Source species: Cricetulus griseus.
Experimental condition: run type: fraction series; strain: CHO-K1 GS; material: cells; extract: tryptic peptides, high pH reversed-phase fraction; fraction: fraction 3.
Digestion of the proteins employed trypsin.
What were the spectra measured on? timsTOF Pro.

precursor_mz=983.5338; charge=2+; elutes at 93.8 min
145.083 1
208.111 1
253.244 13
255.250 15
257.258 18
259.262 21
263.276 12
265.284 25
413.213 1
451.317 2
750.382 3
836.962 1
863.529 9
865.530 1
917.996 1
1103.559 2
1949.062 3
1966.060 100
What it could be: {"(tmtpro)-VEGC(cam)PAGQPPFAK(tmtpro)": "strong"}
Theoretical neutral mass: 1965.0639 Da
Error: -5.5 ppm
Bond coverage: 3 of 12
Order not shown by the fragments: V1-C4, P5-Q8, P9-A12
Annotated peaks: {"451.317": "y1", "750.382": "b4", "863.529": "y5", "1103.559": "b8", "1966.060": "precursor"}